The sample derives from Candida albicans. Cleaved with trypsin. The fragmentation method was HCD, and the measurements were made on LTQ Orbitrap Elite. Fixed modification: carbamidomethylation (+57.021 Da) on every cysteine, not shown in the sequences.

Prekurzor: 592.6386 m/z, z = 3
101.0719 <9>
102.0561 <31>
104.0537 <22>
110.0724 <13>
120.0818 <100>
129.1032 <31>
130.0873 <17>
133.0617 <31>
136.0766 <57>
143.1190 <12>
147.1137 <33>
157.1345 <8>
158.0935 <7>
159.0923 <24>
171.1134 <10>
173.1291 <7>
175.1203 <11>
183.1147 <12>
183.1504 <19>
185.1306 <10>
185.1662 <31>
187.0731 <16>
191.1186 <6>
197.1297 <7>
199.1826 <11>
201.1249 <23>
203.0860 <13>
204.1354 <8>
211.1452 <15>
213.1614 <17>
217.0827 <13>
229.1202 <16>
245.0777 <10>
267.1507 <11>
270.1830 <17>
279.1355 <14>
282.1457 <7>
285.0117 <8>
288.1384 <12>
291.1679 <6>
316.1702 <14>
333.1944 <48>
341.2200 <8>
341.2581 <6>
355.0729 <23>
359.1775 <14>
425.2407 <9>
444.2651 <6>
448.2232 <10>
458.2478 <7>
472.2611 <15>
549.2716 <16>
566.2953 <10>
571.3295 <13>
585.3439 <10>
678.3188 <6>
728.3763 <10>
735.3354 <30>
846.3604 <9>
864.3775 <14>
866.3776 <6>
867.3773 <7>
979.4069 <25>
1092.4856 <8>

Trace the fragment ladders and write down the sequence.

The uncharged mass of the precursor at m/z 592.6386 (3+) is 1774.894 Da.

y series, reading in from the C-terminus, initial value water plus a proton (19.018):
y1 147.1137: +128.0959 = K
y2 333.1944: +186.0807 = W
y3 448.2232: +115.0288 = D
y4 549.2716: +101.0484 = T
y5 678.3188: +129.0472 = E
y6 735.3354: +57.0166 = G
y7 864.3775: +129.0421 = E
y8 979.4069: +115.0294 = D
y9 1092.4856: +113.0787 = L/I
Last y ion to MH+: 683.42 = a gap (residues unknown)

b-ion series, N-terminus onward, starting at 1.007 (a proton):
b2 213.1614: +212.1541 = a gap, perhaps L/I + V
b3 270.1830: +57.0216 = G
b(n) 571.3295: +301.1465 = a gap (residues unknown)

Given the precursor mass, the b ion at 571.3295 and the y ion at 1092.4856 break bonds that are 113.09 apart: L/I

Sequence with mass gaps: [212.1541 Da]G[301.1465 Da]LLDEGETDWK. L stands for leucine or isoleucine, which have the same mass.

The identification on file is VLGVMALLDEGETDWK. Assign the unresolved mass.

The gap of 212.1541 is VL, calculated 212.152.
The gap of 301.1465 is VMA, calculated 301.146.
Calculated mass 1774.881 Da; observed 1774.894 Da.

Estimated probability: 99%
Annotated peaks:
333.1944	y2
147.1137	y1
185.1662	a2
102.0561	immonium E
129.1032	y1-H2O
735.3354	y6
979.4069	y8
159.0923	immonium W
104.0537	immonium M
130.0873	y1-NH3
213.1614	b2
270.1830	b3
549.2716	y4
316.1702	y2-NH3
359.1775	GVMA internal
864.3775	y7
571.3295	b6
288.1384	GVM internal
448.2232	y3
846.3604	y7-H2O
1092.4856	y9
678.3188	y5